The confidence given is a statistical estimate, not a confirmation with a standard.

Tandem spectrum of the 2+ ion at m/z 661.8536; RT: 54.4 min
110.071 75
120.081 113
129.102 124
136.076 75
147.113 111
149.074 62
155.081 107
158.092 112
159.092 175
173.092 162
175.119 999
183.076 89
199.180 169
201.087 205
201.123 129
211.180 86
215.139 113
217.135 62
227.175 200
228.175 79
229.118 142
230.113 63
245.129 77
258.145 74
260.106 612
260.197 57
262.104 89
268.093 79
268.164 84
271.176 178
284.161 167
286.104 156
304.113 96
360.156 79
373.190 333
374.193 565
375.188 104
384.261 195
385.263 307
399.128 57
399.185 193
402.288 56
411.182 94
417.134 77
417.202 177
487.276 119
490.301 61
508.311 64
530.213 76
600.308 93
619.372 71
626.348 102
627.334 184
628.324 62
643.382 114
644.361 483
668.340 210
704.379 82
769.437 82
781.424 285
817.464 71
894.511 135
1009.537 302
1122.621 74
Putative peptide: EAIDIIC(+57.02)TFLK (0.99)
PTMs: carbamidomethylation on C7
Calculated mass: 1321.6952 Da
Precursor error: -1.9 ppm
Share of listed intensity explained: 21%
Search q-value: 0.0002
Interpreted peaks: 120.081 (Imm-F), 129.102 (y_1-H2O), 147.113 (y_1), 173.092 (a_2), 183.076 (b_2-H2O), 201.087 (b_2), 260.197 (y_2), 411.182 (b_4-H2O), 490.301 (y_4-H2O), 508.311 (y_4), 668.340 (y_5), 781.424 (y_6), 894.511 (y_7), 1009.537 (y_8), 1122.621 (y_9)

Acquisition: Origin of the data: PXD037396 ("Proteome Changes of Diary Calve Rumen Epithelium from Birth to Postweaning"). The sample originates from Bos taurus. Protein digestion was performed with trypsin. Precursors were fragmented using HCD; instrument: Q Exactive HF.